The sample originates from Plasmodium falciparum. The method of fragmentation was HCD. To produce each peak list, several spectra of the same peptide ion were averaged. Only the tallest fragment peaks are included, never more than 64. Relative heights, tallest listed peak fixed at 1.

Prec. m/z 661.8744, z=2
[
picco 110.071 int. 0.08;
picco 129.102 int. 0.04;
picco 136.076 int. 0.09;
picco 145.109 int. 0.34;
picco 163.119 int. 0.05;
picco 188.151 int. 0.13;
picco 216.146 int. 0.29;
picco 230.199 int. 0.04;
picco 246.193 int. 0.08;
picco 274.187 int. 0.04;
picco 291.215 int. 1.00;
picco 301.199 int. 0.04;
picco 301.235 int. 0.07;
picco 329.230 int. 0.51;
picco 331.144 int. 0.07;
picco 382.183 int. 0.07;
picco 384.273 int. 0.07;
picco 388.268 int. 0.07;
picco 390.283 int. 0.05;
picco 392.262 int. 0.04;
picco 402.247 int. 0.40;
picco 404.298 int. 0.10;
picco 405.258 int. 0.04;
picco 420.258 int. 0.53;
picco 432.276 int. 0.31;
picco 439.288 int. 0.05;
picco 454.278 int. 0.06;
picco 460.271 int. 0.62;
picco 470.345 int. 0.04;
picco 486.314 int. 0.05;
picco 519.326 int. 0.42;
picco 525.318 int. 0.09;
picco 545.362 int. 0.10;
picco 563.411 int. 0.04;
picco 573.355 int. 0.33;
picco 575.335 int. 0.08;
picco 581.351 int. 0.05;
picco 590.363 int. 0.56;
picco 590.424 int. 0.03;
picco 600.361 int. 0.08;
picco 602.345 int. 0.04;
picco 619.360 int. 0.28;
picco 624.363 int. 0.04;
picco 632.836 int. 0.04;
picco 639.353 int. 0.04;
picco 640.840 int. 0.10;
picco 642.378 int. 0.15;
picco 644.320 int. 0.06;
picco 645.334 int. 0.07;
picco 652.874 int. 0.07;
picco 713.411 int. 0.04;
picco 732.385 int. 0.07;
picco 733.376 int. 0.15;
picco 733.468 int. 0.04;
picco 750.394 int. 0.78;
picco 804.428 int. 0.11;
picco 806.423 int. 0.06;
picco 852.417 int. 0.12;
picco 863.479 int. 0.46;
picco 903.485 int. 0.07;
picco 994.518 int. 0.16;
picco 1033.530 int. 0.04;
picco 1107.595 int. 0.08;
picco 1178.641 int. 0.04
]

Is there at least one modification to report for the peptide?
Yes. To report: an iTRAQ 4-plex tag on the N-terminus, carbamidomethylation on C5 and an iTRAQ 4-plex tag on K9.

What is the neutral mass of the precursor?
The value is 1321.734 Da, the product of (m/z − 1.00728) and 2.

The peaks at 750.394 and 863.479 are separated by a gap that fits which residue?
The gap is 113.085, which matches leucine or isoleucine (L/I), residue mass 113.084.

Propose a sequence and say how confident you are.
(itraq4)-ALMIC(cam)AVEK(itraq4) (99%)

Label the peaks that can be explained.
[(291.215, "y1 +K(itraq4)"), (420.258, "y2 +E"), (519.326, "y3 +V"), (590.363, "y4 +A"), (750.394, "y5 +C(cam)"), (863.479, "y6 +I"), (994.518, "y7 +M"), (1107.595, "y8 +L"), (216.146, "b1 +(itraq4)-A"), (329.230, "b2 +L"), (460.271, "b3 +M"), (573.355, "b4 +I"), (804.428, "b6 +C(cam)A"), (903.485, "b7 +V"), (274.187, "y1-NH3"), (402.247, "y2-H2O"), (732.385, "y5-H2O"), (188.151, "a1"), (301.235, "a2"), (432.276, "a3"), (545.362, "a4"), (652.874, "parent-H2O²⁺"), (331.144, "int(C(cam)AV)"), (145.109, "cleaved tag")]